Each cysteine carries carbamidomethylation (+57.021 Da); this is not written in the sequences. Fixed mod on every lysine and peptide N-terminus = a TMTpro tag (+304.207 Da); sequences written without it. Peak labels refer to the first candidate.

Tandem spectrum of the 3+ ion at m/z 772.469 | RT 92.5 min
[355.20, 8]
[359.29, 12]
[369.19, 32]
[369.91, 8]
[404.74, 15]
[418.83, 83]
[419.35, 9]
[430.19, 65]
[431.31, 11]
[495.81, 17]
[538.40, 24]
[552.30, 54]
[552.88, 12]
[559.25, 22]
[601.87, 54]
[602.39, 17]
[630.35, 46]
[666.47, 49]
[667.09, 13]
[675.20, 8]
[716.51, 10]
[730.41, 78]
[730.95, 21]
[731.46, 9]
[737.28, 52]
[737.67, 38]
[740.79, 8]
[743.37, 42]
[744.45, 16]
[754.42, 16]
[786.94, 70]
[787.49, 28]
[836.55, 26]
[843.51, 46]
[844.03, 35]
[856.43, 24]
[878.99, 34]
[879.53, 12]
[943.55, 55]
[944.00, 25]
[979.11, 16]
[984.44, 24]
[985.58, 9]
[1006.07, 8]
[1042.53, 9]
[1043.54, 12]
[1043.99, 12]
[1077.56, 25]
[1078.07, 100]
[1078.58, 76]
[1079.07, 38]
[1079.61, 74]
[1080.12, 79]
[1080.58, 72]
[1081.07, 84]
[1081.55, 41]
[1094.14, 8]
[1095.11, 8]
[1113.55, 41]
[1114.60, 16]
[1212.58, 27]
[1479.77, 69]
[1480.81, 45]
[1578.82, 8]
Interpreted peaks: 359.29 (y3), 430.19 (y4), 559.25 (y5), 630.35 (y6), 743.37 (y7), 856.43 (y8), 984.44 (y9), 1113.55 (y10), 1212.58 (y11), 1479.77 (y14), 740.79 (y14^2), 1578.82 (y15), 369.19 (b1^2), 836.55 (b2), 418.83 (b2^2), 495.81 (b4^2), 552.30 (b5^2), 601.87 (b6^2), 666.47 (b7^2), 730.41 (b8^2), 786.94 (b9^2), 843.51 (b10^2), 878.99 (b11^2), 943.55 (b12^2), 979.11 (b13^2), 431.31 (y4 13C), 744.45 (y7 13C), 985.58 (y9 13C), 1114.60 (y10 13C), 1480.81 (y14 13C)
Proposed peptide: KVPGIVEQLIAEAPSR
Posterior probability: 99%
Competing matches: none
Chemical formula: C92[13C]14H181N23[15N]4O29
Intensity explained: 52%
Backbone bonds with an ion: 12 of 15
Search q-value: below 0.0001
Source protein: Heparin binding hemagglutinin HbhA (KY5_3754c, A0A291QAW6)
Organism: Streptomyces formicae
Observed mass: 2314.385 Da

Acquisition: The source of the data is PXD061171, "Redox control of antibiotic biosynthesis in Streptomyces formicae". The specimen is from Streptomyces formicae. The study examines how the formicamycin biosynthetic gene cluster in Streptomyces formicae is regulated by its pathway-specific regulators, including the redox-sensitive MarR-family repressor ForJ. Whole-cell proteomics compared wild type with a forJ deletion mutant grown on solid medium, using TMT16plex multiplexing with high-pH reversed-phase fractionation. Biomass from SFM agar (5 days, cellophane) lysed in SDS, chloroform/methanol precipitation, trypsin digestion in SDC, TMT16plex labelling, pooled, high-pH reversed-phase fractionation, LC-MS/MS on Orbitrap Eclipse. Protein cleavage by trypsin. Instrument used: Orbitrap Eclipse. Fragmentation used: CID. The fragment scans are low resolution (about ±0.5 m/z).